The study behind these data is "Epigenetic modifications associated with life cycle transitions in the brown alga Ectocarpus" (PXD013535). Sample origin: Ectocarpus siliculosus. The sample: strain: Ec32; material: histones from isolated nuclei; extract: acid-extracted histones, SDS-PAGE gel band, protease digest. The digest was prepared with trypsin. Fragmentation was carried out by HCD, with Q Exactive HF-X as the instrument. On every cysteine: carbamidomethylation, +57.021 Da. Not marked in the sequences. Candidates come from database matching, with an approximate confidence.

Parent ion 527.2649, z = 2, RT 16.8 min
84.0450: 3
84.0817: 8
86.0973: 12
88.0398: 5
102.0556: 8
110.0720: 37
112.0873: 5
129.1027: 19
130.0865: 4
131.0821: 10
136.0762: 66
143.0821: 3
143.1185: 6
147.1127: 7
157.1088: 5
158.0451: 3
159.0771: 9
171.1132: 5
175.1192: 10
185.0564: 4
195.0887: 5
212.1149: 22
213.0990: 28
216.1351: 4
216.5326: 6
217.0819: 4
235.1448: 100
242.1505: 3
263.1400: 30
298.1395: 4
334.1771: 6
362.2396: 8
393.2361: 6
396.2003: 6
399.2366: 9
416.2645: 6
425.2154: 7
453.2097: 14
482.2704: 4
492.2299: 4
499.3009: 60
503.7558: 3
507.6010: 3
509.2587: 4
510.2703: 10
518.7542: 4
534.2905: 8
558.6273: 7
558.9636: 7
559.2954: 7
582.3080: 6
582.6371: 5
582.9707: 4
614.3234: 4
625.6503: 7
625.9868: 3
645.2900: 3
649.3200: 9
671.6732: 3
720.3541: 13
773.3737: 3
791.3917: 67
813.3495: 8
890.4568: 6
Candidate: YVAADGDSKK
Conf.: 0.99
Molecular formula: C45H72N12O17
Precursor mass error: +1.3 ppm
Fragment annotation: 84.08 is Imm-K-NH3; 88.04 is Imm-D; 129.10 is y1-H2O; 130.09 is y1-NH3; 136.08 is Imm-Y; 143.08 is int AA; 143.12 is int VA-CO; 147.11 is y1; 171.11 is int VA; 216.14 is int SK; 235.14 is a2; 242.15 is int VAA; 263.14 is b2; 334.18 is b3; 362.24 is y3; 396.20 is y8^2; 518.75 is parent-NH3^2; 534.29 is y5; 649.32 is y6; 720.35 is y7; 773.37 is y8-H2O; 791.39 is y8; 890.46 is y9